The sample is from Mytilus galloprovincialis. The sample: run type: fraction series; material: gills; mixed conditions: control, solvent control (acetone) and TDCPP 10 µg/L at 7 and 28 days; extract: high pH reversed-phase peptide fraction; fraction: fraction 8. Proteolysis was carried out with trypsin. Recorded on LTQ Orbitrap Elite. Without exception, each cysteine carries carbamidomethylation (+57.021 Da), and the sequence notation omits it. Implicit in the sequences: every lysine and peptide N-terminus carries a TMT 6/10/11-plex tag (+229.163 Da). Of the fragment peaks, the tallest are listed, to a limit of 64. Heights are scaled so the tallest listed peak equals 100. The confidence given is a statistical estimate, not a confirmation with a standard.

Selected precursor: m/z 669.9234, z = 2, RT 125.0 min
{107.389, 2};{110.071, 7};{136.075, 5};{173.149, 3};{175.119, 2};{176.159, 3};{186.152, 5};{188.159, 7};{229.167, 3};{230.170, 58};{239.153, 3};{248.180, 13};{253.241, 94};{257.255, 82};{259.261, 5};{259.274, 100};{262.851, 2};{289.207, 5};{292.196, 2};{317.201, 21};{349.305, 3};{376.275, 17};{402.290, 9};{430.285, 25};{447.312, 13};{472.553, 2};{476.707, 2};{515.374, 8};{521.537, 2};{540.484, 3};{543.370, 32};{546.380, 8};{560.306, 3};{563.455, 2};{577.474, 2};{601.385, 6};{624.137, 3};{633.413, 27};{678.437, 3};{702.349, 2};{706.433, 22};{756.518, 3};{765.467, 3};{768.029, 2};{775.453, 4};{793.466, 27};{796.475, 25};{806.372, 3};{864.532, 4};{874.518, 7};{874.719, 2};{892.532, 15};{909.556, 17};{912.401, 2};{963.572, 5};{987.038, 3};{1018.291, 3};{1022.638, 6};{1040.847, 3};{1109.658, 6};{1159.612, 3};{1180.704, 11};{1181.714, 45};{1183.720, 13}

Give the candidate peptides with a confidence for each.
SLLTTFAK
Match probability: 95%

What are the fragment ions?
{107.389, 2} [unknown];{110.071, 7} [unknown];{136.075, 5} [unknown];{173.149, 3} [unknown];{175.119, 2} [unknown];{176.159, 3} [unknown];{186.152, 5} [unknown];{188.159, 7} [unknown];{229.167, 3} [unknown];{230.170, 58} [cleaved tag];{239.153, 3} [unknown];{248.180, 13} [unknown];{253.241, 94} [unknown];{257.255, 82} [unknown];{259.261, 5} [unknown];{259.274, 100} [unknown];{262.851, 2} [unknown];{289.207, 5} [a1];{292.196, 2} [unknown];{317.201, 21} [b1];{349.305, 3} [unknown];{376.275, 17} [y1];{402.290, 9} [a2];{430.285, 25} [b2];{447.312, 13} [y2];{472.553, 2} [unknown];{476.707, 2} [unknown];{515.374, 8} [a3];{521.537, 2} [unknown];{540.484, 3} [unknown];{543.370, 32} [b3];{546.380, 8} [unknown];{560.306, 3} [unknown];{563.455, 2} [unknown];{577.474, 2} [unknown];{601.385, 6} [unknown];{624.137, 3} [unknown];{633.413, 27} [unknown];{678.437, 3} [unknown];{702.349, 2} [unknown];{706.433, 22} [unknown];{756.518, 3} [unknown];{765.467, 3} [unknown];{768.029, 2} [unknown];{775.453, 4} [unknown];{793.466, 27} [unknown];{796.475, 25} [y5];{806.372, 3} [unknown];{864.532, 4} [a6];{874.518, 7} [b6-H2O];{874.719, 2} [unknown];{892.532, 15} [b6];{909.556, 17} [y6];{912.401, 2} [unknown];{963.572, 5} [b7];{987.038, 3} [unknown];{1018.291, 3} [unknown];{1022.638, 6} [y7];{1040.847, 3} [unknown];{1109.658, 6} [unknown];{1159.612, 3} [unknown];{1180.704, 11} [unknown];{1181.714, 45} [unknown];{1183.720, 13} [unknown]

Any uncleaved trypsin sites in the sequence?
There are none.

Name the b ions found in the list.
b1, b2, b3, b6 and b7.